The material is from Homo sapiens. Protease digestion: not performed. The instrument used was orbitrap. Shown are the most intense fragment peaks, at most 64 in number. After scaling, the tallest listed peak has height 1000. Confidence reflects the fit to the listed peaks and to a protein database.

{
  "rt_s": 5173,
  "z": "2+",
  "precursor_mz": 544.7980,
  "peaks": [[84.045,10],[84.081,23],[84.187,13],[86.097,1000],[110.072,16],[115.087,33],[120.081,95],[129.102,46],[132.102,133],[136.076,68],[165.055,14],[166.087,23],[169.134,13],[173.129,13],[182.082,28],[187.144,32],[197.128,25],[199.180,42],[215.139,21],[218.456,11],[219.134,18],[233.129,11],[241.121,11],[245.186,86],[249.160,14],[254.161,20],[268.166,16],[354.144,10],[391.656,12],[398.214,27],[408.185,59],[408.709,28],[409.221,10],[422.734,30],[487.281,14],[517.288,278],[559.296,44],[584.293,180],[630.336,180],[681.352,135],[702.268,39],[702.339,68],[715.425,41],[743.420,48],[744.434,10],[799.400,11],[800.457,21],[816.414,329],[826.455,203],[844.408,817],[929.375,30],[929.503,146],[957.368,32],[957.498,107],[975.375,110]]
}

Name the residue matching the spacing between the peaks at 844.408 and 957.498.
The residue matching the gap of 113.090 is leucine or isoleucine (L/I), residue mass 113.084.

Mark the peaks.
ion	m/z
y1 +L	132.102
y2 +I	245.186
b2 +RP	254.161
b5 +WSG	584.293
b6 +P	681.352
b7 +Y	844.408
b8 +I	957.498
a7	816.414
a8	929.503
immonium L/I	86.097
immonium Y	136.076

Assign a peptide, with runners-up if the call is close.
* RPWSGPYIL (confidence 99%)

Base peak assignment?
The ion immonium L/I gives the peak at m/z 86.097; it corresponds to the immonium ion of leucine or isoleucine.